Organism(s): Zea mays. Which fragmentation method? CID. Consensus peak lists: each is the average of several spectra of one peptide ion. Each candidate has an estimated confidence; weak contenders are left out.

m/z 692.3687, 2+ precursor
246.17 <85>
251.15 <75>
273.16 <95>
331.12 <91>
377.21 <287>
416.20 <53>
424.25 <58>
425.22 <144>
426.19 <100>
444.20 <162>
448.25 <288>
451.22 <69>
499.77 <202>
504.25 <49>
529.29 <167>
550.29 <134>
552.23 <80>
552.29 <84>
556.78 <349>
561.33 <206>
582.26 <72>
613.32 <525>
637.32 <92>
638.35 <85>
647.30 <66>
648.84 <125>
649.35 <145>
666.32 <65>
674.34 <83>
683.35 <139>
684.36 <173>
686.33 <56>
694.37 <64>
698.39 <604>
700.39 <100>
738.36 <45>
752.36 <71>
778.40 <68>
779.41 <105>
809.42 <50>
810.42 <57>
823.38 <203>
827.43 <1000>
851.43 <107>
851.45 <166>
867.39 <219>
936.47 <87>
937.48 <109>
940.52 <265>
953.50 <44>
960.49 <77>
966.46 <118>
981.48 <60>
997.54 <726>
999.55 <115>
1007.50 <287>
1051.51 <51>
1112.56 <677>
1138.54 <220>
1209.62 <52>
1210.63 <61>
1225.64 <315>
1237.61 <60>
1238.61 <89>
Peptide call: SAIDGIEHLAMVK
Confidence: 99%
Mods: none; Chemical formula: C60H102N16O19S; Theoretical neutral mass: 1382.7228 Da; Matched intensity: 69%; Bonds covered: 12 of 12
Marked peaks:
246.17 <85> (y2+)
251.15 <75> (internal-HL)
273.16 <95> (?)
331.12 <91> (?)
377.21 <287> (y3+)
416.20 <53> (?)
424.25 <58> (?)
425.22 <144> (?)
426.19 <100> (b5-H2O+)
444.20 <162> (b5+)
448.25 <288> (y4+)
451.22 <69> (internal-EHLA)
499.77 <202> (?)
504.25 <49> (b10++)
529.29 <167> (?)
550.29 <134> (?)
552.23 <80> (?)
552.29 <84> (?)
556.78 <349> (y10++)
561.33 <206> (y5+)
582.26 <72> (?)
613.32 <525> (y11++)
637.32 <92> (?)
638.35 <85> (?)
647.30 <66> (?)
648.84 <125> (y12++)
649.35 <145> (y12++ 13C)
666.32 <65> (?)
674.34 <83> (?)
683.35 <139> (precursor-H2O++)
684.36 <173> (?)
686.33 <56> (b7+)
694.37 <64> (?)
698.39 <604> (y6+)
700.39 <100> (?)
738.36 <45> (?)
752.36 <71> (?)
778.40 <68> (?)
779.41 <105> (?)
809.42 <50> (y7-H2O+)
810.42 <57> (y7-NH3+)
823.38 <203> (b8+)
827.43 <1000> (y7+)
851.43 <107> (?)
851.45 <166> (?)
867.39 <219> (?)
936.47 <87> (b9+)
937.48 <109> (?)
940.52 <265> (y8+)
953.50 <44> (?)
960.49 <77> (?)
966.46 <118> (?)
981.48 <60> (?)
997.54 <726> (y9+)
999.55 <115> (?)
1007.50 <287> (b10+)
1051.51 <51> (?)
1112.56 <677> (y10+)
1138.54 <220> (b11+)
1209.62 <52> (a12+)
1210.63 <61> (a12+ 13C)
1225.64 <315> (y11+)
1237.61 <60> (b12+)
1238.61 <89> (b12+ 13C)